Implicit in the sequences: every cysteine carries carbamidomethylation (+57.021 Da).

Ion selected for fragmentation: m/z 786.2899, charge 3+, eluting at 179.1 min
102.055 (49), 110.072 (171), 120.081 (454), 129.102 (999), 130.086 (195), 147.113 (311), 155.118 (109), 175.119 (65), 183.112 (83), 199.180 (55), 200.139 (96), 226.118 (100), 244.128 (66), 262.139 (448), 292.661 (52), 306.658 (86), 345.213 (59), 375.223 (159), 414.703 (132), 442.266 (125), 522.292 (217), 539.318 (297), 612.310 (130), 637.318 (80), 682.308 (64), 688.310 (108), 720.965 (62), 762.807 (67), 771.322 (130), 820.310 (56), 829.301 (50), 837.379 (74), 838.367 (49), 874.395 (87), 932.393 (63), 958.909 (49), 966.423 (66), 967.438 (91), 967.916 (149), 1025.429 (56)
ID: KATSSHFS(ph)AS(ph)EES(ph)MDFLDK (very likely)
Mods: phosphorylation on S8, phosphorylation on S10 and phosphorylation on S13; Formula: C90H140N23O43P3S; Calculated mass: 2355.8409 Da; Source protein: MYND-type zinc finger-containing chromatin reader ZMYND8 (ZMYND8, Q9ULU4); Location: 453-471
Annotated peaks: 147.11 [y1], 262.14 [y2], 375.22 [y3], 522.29 [y4], 637.32 [y5], 200.14 [b2], 612.31 [b6], 306.66 [b6++], 129.10 [y1-H2O], 130.09 [y1-NH3], 244.13 [y2-H2O], 837.38 [y7-H3PO4], 966.42 [y8-H3PO4], 183.11 [b2-NH3], 414.70 [b8-H3PO4++], 102.06 [Imm-E], 110.07 [Imm-H], 120.08 [Imm-F]

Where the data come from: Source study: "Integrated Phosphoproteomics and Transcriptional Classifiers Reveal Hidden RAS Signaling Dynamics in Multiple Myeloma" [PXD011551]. The biological source of the sample is Homo sapiens. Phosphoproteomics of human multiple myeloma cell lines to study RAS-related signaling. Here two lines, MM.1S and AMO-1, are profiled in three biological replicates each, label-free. enzyme=trypsin. Spectra from Q Exactive Plus, fragmentation method HCD.